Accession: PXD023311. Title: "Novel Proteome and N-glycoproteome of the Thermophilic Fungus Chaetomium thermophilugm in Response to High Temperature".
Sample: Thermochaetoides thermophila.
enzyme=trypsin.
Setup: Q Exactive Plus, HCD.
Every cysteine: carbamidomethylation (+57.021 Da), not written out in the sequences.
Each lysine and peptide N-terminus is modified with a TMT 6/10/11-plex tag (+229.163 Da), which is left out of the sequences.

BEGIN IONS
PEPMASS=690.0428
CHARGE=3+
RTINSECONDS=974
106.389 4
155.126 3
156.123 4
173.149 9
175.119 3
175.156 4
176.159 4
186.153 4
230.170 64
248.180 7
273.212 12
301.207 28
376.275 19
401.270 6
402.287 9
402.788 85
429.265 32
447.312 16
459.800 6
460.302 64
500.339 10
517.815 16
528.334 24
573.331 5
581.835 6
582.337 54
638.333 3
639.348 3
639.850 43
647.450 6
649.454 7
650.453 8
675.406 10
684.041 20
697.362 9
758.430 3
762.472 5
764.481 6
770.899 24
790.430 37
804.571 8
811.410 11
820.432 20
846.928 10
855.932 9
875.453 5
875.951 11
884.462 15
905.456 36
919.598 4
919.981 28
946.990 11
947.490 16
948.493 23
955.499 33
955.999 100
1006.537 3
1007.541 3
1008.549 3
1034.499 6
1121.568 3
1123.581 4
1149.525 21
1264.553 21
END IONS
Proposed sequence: AQVFDDEDDKAK [very high]
Modified residues: only the fixed ones; Molecular formula: C82[13C]12H149N18[15N]3O30; Precursor error: -1.3 ppm; Bond coverage: 11 of 11; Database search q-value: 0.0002; Source protein: Uncharacterized protein (CTHT_0060120, G0SEY3); Neutral mass: 2067.107 Da; Residues whose order the peaks leave open: none
Fragment assignments: 402.79 y3²⁺; 460.30 y4²⁺; 230.17 whole tag; 582.34 y6²⁺; 639.85 y7²⁺; 790.43 b5; 905.46 b6; 429.27 b2; 301.21 b1; 770.90 y9²⁺; 528.33 b3; 1264.55 b9; 1149.53 b8; 820.43 y10²⁺; 684.04 parent-H2O³⁺; 376.28 y1; 517.82 y5²⁺; 447.31 y2; 884.46 y11²⁺; 273.21 a1; 811.41 b10²⁺; 875.95 y11-NH3²⁺; 846.93 b11²⁺; 500.34 a3; 675.41 b4; 697.36 y8²⁺; 804.57 y3; 1034.50 b7; 401.27 a2; 875.45 y11-H2O²⁺; 573.33 y6-H2O²⁺; 919.60 y4